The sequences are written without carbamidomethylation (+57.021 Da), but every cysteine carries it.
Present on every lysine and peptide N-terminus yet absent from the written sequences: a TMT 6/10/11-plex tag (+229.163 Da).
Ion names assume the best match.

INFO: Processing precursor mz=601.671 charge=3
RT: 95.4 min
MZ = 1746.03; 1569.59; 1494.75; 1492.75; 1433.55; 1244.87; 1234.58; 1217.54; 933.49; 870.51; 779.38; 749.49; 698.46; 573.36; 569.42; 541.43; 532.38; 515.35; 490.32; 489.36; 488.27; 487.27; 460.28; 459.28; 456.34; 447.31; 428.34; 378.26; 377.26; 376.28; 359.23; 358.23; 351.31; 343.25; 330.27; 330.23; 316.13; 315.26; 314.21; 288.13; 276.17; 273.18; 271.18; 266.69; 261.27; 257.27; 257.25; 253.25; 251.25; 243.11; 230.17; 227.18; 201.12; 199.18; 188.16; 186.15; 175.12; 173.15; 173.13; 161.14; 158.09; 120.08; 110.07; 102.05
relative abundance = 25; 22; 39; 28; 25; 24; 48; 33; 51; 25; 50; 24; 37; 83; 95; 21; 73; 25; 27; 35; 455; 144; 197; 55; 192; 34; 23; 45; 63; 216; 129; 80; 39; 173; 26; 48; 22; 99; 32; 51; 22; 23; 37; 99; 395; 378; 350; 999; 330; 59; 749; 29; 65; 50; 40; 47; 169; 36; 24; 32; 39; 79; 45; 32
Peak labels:
175.12 y1 +R
532.38 y2 +K
266.69 y2²⁺
933.49 y7
1234.58 y10 +EGD
343.25 b1 +L
456.34 b2 +L
569.42 b3 +I
698.46 b4 +E
870.51 b6 +GD
158.09 y1-NH3
515.35 y2-NH3
315.26 a1
428.34 a2
541.43 a3
102.05 Imm-E
230.17 intact tag
Possible sequences:
1. LLIEGDGGGDDKR 0.99
Modified residues: only the fixed ones | Elemental formula: C71[13C]8H133N19[15N]2O26 | Explained intensity: 28% | Backbone bonds with an ion: 7 of 12 | Protein: THO complex subunit 7 (MGAL_10B079470, A0A8B6G9T6) | Location: 13-25 | Species: Mytilus galloprovincialis | Stretches of unproven order: G5-D6, G7-D11

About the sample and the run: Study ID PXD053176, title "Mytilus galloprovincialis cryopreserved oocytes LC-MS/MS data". This one is from Mytilus galloprovincialis. Experimental condition: material: oocytes; multiplexed conditions: seawater control, DMSO 1.5 M, ethylene glycol 1.5 M, each cryoprotectant with flash freezing or monitored slow freezing; fraction: 3. Digestion of the proteins employed trypsin. Which instrument? LTQ Orbitrap Elite.